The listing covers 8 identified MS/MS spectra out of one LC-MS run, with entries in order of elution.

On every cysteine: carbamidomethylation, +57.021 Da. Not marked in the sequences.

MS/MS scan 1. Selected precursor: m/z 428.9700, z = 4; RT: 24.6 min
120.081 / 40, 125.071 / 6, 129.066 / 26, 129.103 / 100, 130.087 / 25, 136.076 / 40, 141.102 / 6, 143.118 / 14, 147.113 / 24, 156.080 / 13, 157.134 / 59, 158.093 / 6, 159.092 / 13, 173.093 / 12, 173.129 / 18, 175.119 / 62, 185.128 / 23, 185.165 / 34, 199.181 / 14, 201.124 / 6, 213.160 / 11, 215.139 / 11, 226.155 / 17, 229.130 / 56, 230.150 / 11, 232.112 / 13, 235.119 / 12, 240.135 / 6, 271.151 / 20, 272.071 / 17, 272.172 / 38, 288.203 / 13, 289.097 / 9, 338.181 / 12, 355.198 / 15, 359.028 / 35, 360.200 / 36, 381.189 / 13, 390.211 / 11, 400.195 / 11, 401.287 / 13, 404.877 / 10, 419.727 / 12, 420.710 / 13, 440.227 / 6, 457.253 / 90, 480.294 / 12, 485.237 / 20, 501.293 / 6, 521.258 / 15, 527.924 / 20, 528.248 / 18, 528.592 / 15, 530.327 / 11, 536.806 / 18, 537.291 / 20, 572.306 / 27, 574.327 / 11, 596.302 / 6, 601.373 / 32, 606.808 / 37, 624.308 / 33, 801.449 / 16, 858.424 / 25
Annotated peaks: 175.119 = y(1), 390.211 = y(3), 624.308 = y(5), 381.189 = y(6)++, 858.424 = y(7), 606.808 = y(10)++, 404.877 = y(10)+++, 158.093 = y(1)-NH3, 420.710 = y(7)-H2O++, 485.237 = y(8)-H2O++, 120.081 = imm F
Top candidate: IQCVPKEPHSFQSR [high]
Formula: C74H117N23O22S; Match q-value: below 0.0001; Protein match: MYG1 exonuclease (MYG1, Q9HB07)

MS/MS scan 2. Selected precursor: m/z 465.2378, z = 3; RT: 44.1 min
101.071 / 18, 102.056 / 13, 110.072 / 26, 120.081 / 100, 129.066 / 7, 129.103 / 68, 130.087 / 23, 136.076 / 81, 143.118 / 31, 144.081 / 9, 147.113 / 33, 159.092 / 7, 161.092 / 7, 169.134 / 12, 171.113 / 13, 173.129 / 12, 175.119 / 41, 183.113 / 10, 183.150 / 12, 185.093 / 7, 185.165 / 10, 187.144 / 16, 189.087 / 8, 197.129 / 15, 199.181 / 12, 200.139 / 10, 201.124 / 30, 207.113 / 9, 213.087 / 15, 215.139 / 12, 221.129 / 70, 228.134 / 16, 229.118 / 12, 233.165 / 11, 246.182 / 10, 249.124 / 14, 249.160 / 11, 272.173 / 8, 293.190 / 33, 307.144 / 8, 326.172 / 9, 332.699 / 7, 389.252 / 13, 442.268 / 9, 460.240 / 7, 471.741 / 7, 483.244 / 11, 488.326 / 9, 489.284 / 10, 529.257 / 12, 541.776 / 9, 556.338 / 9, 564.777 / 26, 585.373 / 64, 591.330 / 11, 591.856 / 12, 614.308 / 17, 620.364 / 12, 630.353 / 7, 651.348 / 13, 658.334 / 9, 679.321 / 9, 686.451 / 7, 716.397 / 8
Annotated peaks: 147.113 = y(1), 307.144 = y(2), 658.334 = y(5), 249.124 = b(2), 129.103 = y(1)-H2O, 130.087 = y(1)-NH3, 564.777 = y(9)-NH3++, 221.129 = a(2), 110.072 = imm H, 120.081 = imm F
Top candidate: TFINLM(+15.99)THICK [high]
Formula: C61H100N16O17S2; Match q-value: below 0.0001; Protein match: V-type proton ATPase subunit H (ATP6V1H, Q9UI12)

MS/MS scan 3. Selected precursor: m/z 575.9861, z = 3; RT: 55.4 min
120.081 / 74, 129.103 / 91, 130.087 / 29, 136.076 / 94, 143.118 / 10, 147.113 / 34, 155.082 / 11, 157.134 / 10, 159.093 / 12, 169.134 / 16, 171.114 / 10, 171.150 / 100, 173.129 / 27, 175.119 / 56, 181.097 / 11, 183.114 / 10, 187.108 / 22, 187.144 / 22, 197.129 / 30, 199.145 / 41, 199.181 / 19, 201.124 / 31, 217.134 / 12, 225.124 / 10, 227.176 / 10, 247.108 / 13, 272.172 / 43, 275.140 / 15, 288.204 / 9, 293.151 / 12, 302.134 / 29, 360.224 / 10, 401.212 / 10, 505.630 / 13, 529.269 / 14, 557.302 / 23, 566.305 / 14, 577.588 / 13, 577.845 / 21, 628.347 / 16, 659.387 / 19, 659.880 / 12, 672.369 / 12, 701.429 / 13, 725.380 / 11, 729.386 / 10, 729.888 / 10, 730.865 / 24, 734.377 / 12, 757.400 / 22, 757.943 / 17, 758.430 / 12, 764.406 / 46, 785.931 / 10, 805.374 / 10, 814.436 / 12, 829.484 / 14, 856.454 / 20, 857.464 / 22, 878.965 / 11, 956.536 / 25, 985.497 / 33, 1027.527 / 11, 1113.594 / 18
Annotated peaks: 175.119 = y(1), 272.172 = y(2), 401.212 = y(3), 529.269 = y(4), 628.347 = y(5), 856.454 = y(7), 985.497 = y(8), 1113.594 = y(9), 557.302 = y(9)++, 764.406 = y(13)++, 199.145 = b(2), 171.150 = a(2), 302.134 = internal VSD, 857.464 = y(7) isotope
Top candidate: VVSDVLKEVEVQEPR [very high]
Formula: C75H128N20O26; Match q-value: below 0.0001

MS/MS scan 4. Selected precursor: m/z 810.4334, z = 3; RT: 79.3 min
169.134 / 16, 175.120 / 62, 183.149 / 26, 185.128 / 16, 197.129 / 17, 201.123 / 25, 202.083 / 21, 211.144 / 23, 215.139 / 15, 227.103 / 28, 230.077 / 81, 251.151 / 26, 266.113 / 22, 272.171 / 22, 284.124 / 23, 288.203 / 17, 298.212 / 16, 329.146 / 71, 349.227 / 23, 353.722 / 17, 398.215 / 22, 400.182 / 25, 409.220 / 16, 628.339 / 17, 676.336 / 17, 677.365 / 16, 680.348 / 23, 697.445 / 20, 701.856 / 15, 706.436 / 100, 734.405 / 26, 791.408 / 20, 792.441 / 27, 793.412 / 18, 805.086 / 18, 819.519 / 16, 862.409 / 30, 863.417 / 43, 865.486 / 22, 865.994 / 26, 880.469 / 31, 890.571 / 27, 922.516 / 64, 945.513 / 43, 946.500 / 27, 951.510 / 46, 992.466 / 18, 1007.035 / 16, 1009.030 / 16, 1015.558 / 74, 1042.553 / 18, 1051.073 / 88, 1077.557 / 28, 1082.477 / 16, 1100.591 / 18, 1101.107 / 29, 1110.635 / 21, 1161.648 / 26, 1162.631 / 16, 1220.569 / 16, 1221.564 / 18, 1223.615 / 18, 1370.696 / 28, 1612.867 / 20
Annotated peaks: 175.120 = y(1), 697.445 = y(6), 349.227 = y(6)++, 865.486 = y(15)++, 922.516 = y(16)++, 1015.558 = y(17)++, 1051.073 = y(18)++, 1100.591 = y(19)++, 230.077 = b(2), 329.146 = b(3), 400.182 = b(4), 1007.035 = y(17)-NH3++, 1042.553 = y(18)-NH3++, 202.083 = a(2), 865.994 = y(15)++ isotope
Top candidate: NDVAWNFEKFLVGPDGVPLRR [high]
Formula: C112H169N31O30; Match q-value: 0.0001; Protein match: Glutathione peroxidase 1 (GPX1, P07203)

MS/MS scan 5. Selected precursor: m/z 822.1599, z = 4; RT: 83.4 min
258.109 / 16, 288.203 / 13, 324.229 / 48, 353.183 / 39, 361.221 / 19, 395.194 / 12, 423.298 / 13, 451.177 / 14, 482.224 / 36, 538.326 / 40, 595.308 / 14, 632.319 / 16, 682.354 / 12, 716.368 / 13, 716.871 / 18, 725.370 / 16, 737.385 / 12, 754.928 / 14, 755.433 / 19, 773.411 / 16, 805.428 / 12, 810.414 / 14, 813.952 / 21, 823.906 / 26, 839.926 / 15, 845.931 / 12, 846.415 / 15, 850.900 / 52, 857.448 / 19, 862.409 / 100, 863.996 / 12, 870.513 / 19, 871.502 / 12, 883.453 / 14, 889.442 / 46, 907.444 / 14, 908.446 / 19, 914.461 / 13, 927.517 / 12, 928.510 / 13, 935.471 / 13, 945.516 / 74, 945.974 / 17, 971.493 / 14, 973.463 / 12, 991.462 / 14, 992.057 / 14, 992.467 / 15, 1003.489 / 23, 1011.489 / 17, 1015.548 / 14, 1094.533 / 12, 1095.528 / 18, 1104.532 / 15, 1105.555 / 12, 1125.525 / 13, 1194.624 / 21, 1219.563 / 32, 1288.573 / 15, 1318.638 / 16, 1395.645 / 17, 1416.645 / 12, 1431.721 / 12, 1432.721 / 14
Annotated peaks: 288.203 = y(2), 773.411 = y(6), 1015.548 = y(8), 810.414 = y(13)++, 845.931 = y(14)++, 889.442 = y(15)++, 945.974 = y(16)++, 1003.489 = y(17)++, 935.471 = y(24)+++, 353.183 = b(3), 482.224 = b(4), 595.308 = b(5), 1095.528 = b(9), 1395.645 = b(12), 857.448 = y(15)-CH4SO++, 971.493 = y(17)-CH4SO++
Top candidate: (-17.03)-QLQELEDKQNADISAM(+15.99)QDTINKLENELR [high]
Formula: C136H225N39O53S; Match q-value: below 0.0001

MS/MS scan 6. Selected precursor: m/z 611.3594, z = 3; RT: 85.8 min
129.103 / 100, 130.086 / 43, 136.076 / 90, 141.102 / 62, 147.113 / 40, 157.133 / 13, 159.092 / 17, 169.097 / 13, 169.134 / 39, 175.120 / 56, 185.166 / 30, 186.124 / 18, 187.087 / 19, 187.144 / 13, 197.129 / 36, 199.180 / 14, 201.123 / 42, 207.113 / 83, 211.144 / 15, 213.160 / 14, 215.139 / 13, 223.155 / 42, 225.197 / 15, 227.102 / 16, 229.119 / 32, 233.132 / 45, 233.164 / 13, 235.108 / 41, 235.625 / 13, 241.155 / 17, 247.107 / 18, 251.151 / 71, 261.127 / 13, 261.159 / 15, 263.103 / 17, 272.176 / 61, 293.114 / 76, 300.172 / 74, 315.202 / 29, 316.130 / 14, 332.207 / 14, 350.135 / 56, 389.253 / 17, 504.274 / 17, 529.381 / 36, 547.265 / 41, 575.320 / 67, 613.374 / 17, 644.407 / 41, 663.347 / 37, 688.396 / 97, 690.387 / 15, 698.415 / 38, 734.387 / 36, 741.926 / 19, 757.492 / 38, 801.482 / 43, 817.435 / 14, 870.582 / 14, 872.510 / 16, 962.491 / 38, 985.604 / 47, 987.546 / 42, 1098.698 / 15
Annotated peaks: 175.120 = y(1), 529.381 = y(4), 644.407 = y(5), 757.492 = y(6), 870.582 = y(7), 985.604 = y(8), 1098.698 = y(9), 698.415 = y(12)++, 741.926 = y(13)++, 251.151 = b(2), 663.347 = b(6), 734.387 = b(7), 962.491 = b(9), 332.207 = b(3)-H2O, 223.155 = a(2)
Top candidate: HLVSPEALDLLDKLLR [very high]
Formula: C83H142N22O24; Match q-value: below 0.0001
Probably co-isolated: SFDALLADLTR (2+), giving 235.108 = b(2), 350.135 = b(3), 389.253 = y(3), 575.320 = y(5), 688.396 = y(6), 801.482 = y(7), 987.546 = y(9)

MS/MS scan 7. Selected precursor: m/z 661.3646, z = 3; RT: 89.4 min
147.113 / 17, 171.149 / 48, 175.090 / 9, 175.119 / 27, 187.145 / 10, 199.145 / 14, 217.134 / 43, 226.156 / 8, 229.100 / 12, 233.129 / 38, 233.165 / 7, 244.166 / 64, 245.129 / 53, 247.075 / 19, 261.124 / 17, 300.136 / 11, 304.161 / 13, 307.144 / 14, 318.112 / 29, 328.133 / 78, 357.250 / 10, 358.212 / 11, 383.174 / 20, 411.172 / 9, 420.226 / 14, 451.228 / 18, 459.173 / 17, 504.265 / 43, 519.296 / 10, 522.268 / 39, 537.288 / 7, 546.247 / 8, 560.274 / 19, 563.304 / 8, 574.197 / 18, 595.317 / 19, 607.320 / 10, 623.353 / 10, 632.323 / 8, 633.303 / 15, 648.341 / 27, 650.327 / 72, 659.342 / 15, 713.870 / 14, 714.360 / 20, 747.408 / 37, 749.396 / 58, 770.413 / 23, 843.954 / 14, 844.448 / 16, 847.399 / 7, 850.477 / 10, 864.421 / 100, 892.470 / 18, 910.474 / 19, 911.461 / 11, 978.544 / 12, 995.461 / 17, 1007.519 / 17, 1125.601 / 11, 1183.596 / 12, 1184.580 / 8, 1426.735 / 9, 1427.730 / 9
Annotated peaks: 147.113 = y(1), 244.166 = y(2), 357.250 = y(3), 623.353 = y(5), 850.477 = y(7), 978.544 = y(8), 1125.601 = y(9), 563.304 = y(9)++, 1426.735 = y(12), 713.870 = y(12)++, 770.413 = y(13)++, 843.954 = y(14)++, 892.470 = y(15)++, 595.317 = y(15)+++, 199.145 = b(2), 226.156 = y(2)-H2O, 171.149 = a(2), 358.212 = internal PFI, 560.274 = internal PFISD, 659.342 = internal PFISDV, 844.448 = y(14)++ isotope, 1427.730 = y(12) isotope
Top candidate: VVPFISDVFQQVEHIPK [very high]
Formula: C94H144N22O25; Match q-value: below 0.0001; Protein match: GDNF family receptor alpha-1 (GFRA1, P56159)

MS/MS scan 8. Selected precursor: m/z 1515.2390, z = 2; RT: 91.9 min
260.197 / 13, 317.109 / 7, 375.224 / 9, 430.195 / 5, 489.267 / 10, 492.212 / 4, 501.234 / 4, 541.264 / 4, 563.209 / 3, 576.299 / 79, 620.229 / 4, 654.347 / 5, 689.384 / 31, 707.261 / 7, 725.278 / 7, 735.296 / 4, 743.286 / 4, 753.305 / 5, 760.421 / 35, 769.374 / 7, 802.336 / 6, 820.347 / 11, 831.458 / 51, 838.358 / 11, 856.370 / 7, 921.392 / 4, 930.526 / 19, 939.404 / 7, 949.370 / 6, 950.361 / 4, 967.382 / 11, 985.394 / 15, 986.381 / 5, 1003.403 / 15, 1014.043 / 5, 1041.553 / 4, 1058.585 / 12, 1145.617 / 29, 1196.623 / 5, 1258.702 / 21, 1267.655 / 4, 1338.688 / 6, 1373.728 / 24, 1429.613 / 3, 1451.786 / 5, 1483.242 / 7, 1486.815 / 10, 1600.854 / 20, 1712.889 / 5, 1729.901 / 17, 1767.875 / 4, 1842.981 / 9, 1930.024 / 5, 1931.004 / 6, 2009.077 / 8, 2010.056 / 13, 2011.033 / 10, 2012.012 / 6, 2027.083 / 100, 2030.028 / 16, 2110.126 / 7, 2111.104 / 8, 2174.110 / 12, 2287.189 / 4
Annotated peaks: 260.197 = y(2), 375.224 = y(3), 489.267 = y(4), 576.299 = y(5), 689.384 = y(6), 760.421 = y(7), 831.458 = y(8), 930.526 = y(9), 1058.585 = y(10), 1145.617 = y(11), 1258.702 = y(12), 1373.728 = y(13), 1486.815 = y(14), 1600.854 = y(15), 1729.901 = y(16), 1842.981 = y(17), 1930.024 = y(18), 2027.083 = y(19), 1014.043 = y(19)++, 2174.110 = y(20), 2287.189 = y(21), 743.286 = b(8), 856.370 = b(9), 1003.403 = b(10), 1429.613 = b(14), 1041.553 = y(10)-NH3, 2010.056 = y(19)-NH3, 725.278 = b(8)-H2O, 838.358 = b(9)-H2O, 939.404 = b(10)-CH4SO, 985.394 = b(10)-H2O, 1483.242 = precursor-CH4SO++, 317.109 = internal SND, 430.195 = internal ISND, 541.264 = internal PSLEN, 654.347 = internal PSLENL
Top candidate: SYSSSSGSLM(+15.99)PSLENLDLSQVAAISNDLK [very high]
Formula: C127H209N33O50S; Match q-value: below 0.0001

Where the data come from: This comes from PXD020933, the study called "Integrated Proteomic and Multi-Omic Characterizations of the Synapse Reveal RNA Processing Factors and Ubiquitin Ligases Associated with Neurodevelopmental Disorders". Species listed for the study: Homo sapiens and Mus musculus. PSD fractionation (sucrose/Triton/deoxycholate) or antibody immunoprecipitation from cortex lysate; SDS-PAGE, gel slices trypsin-digested, peptides extracted, stage-tip desalting; nanoLC (EASY-nLC1200) on Q Exactive Plus Orbitrap. Sample details: strain: hiPSC-derived induced neurons; material: induced neurons; time: 3 weeks; extract: postsynaptic density fraction. Peptides were generated by digestion with trypsin. Ion dissociation was performed by HCD.